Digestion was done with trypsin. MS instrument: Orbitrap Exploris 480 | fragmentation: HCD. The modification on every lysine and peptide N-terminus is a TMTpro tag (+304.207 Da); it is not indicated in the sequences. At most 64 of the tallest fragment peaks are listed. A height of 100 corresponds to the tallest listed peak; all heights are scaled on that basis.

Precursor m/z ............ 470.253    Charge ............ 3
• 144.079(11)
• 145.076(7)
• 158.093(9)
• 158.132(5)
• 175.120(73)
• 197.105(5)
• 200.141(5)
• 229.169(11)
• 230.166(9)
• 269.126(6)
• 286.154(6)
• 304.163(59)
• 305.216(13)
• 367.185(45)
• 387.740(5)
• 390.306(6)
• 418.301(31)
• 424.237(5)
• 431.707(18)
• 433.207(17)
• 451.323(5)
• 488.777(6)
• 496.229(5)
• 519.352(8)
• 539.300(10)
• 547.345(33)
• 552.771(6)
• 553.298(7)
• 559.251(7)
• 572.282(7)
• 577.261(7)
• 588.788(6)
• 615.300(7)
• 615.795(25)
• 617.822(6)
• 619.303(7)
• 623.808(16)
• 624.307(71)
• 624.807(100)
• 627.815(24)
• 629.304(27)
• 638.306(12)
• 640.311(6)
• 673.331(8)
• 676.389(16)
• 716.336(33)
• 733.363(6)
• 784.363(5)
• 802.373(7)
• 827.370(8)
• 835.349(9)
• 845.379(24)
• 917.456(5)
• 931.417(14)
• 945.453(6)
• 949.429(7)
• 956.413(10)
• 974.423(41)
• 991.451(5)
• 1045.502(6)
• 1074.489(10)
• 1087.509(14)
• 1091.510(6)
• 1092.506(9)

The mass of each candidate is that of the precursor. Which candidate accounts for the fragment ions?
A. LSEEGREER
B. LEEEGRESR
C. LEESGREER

Option C, LEESGREER.

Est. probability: 0.99
Fragment annotation:
158.093  y1-NH3
175.120  y1
286.154  y2-H2O
304.163  y2
305.216  whole tag
367.185  y6 2+
390.306  a1
418.301  b1
431.707  y7 2+
433.207  y3
488.777  b6 2+
496.229  y8 2+
519.352  a2
547.345  b2
553.298  b7 2+
572.282  y4-NH3
617.822  b8 2+
629.304  y5-NH3
676.389  b3
716.336  y6-NH3
733.363  y6
845.379  y7-NH3
974.423  y8-NH3
991.451  y8